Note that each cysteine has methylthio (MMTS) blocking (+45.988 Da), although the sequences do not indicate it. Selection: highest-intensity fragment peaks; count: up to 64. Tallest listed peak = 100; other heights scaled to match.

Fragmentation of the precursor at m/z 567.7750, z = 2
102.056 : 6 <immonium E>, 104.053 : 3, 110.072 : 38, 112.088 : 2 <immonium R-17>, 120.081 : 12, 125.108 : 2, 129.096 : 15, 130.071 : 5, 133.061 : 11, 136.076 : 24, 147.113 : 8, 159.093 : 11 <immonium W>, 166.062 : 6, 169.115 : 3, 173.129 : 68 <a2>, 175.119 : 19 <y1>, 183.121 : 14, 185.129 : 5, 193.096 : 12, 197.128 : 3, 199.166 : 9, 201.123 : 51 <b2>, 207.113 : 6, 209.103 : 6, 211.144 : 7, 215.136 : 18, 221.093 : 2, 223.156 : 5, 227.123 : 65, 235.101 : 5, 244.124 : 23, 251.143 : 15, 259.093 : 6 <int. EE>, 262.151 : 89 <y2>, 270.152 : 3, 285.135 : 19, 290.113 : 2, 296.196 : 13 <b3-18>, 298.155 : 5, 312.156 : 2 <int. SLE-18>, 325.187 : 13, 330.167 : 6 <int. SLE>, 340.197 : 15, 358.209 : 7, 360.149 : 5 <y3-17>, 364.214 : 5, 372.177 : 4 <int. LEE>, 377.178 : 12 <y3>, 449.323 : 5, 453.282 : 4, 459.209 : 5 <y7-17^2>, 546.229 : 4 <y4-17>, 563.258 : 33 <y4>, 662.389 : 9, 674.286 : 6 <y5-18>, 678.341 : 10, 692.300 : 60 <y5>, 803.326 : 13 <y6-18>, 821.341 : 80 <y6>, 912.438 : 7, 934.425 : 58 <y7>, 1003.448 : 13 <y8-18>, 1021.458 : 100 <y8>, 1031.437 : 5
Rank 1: ISLEEWDSR [secure]
Modified residues: none | Chemical formula: C49H75N13O18 | Monoisotopic mass: 1133.5353 Da | Share of listed intensity explained: 61% | Backbone bonds with an ion: 8 of 8 | Measured neutral mass: 1133.535 Da

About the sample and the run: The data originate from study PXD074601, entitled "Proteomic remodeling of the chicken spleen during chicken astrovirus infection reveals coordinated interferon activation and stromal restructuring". Sample species: Gallus gallus. The protease used was trypsin. MS instrument: Q Exactive.